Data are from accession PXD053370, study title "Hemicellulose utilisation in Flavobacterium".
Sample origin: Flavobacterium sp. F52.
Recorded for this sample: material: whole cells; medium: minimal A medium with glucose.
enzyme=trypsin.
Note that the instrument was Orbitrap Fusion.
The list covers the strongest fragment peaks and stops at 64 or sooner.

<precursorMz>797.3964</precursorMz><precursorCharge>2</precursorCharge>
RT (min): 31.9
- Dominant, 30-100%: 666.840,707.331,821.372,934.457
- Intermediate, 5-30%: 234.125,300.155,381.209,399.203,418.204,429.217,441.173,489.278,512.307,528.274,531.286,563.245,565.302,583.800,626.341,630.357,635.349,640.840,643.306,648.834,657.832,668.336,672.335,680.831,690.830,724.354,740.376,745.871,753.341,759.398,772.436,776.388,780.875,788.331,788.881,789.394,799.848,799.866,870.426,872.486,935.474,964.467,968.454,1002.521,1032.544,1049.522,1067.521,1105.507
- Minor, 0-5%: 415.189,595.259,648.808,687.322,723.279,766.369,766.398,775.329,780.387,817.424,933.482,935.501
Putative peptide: NFPTTVLNPGENYK - probable
PTMs: none
Calculated mass: 1592.7835 Da
Matched intensity: 44%
Fragment annotation: {"y12(2+)": 666.840, "y8": 934.457, "y6": 707.331, "y7": 821.372, "parent-NH3(2+)": 788.881, "y12-H2O(2+)": 657.832, "y13(2+)": 740.376, "a2": 234.125, "int. PTT": 300.155, "int. PTTVL": 512.307, "b6-NH3": 643.306, "b8-NH3": 870.426}